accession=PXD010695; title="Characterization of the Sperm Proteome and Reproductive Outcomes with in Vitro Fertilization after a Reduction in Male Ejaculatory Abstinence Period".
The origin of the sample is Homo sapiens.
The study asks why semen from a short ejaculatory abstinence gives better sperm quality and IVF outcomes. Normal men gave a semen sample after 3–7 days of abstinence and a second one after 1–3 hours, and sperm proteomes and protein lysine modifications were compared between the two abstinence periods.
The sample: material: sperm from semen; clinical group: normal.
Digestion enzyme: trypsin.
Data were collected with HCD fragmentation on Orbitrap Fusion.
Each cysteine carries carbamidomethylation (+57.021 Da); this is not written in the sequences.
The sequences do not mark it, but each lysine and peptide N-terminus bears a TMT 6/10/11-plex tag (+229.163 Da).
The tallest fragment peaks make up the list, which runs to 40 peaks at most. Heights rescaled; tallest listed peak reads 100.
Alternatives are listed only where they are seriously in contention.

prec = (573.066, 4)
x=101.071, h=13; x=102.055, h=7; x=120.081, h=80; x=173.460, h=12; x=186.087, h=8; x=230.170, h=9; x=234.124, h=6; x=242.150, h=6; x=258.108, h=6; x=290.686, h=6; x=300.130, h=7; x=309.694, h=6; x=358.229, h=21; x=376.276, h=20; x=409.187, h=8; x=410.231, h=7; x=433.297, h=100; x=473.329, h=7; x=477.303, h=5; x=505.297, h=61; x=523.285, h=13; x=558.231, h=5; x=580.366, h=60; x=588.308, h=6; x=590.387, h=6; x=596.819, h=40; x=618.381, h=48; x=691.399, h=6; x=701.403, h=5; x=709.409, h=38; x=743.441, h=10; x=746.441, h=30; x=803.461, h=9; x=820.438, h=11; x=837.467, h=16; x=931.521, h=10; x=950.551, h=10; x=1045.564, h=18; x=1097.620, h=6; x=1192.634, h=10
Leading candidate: QFLQGQNFFLQEFGK
Reliability: confident, 99%
Molecular formula: C103[13C]8H163N23[15N]2O27 | Calculated monoisotopic mass: 2288.2359 Da | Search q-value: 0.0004 | Protein: Alpha-mannosidase 2C1 (MAN2C1, Q9NTJ4) | Stretches of unproven order: none
Marked peaks:
x=101.071, h=13, assignment=imm(Q); x=102.055, h=7, assignment=imm(E); x=120.081, h=80, assignment=imm(F); x=173.460, h=12, assignment=none; x=186.087, h=8, assignment=internal-QG; x=230.170, h=9, assignment=tag ion; x=234.124, h=6, assignment=none; x=242.150, h=6, assignment=internal-LQ; x=258.108, h=6, assignment=internal-QE; x=290.686, h=6, assignment=y3^2; x=300.130, h=7, assignment=internal-GQN; x=309.694, h=6, assignment=none; x=358.229, h=21, assignment=b1; x=376.276, h=20, assignment=y1; x=409.187, h=8, assignment=internal-NFF; x=410.231, h=7, assignment=y5-18^2; x=433.297, h=100, assignment=y2; x=473.329, h=7, assignment=none; x=477.303, h=5, assignment=a2; x=505.297, h=61, assignment=b2; x=523.285, h=13, assignment=none; x=558.231, h=5, assignment=none; x=580.366, h=60, assignment=y3; x=588.308, h=6, assignment=none; x=590.387, h=6, assignment=a3; x=596.819, h=40, assignment=none; x=618.381, h=48, assignment=b3; x=691.399, h=6, assignment=y4-18; x=701.403, h=5, assignment=none; x=709.409, h=38, assignment=y4; x=743.441, h=10, assignment=none; x=746.441, h=30, assignment=b4; x=803.461, h=9, assignment=b5; x=820.438, h=11, assignment=y5-17; x=837.467, h=16, assignment=y5; x=931.521, h=10, assignment=b6; x=950.551, h=10, assignment=y6; x=1045.564, h=18, assignment=b7; x=1097.620, h=6, assignment=y7; x=1192.634, h=10, assignment=b8